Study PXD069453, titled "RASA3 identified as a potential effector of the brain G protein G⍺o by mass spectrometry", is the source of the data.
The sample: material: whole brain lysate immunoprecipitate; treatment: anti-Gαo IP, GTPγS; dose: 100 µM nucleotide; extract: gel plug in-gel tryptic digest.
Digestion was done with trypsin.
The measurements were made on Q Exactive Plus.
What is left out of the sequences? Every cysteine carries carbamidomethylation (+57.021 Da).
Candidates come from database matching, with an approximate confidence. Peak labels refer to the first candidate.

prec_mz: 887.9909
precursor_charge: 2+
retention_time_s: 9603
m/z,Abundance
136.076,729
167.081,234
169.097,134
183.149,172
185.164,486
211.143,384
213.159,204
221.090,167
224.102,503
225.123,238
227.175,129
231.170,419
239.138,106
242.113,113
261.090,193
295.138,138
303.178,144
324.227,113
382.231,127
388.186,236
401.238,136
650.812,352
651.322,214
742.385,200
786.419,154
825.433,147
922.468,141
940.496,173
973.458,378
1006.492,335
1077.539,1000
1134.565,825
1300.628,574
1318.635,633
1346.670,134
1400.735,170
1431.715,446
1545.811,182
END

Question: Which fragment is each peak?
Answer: 231.17 (y_2), 221.09 (b_2), 742.39 (b_7), 1006.49 (b_9), 1077.54 (b_10), 1134.57 (b_11), 1318.64 (b_13), 1431.72 (b_14), 213.16 (y_2-H2O), 825.43 (b_8-H2O), 1300.63 (b_13-H2O), 650.81 (b_13-H2O^2), 224.10 (internal GPS-H2O), 227.18 (internal LL), 242.11 (internal GPS), 136.08 (Y immonium)

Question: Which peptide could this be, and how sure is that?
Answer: YGASLLHTYAGPSLLVL, 99%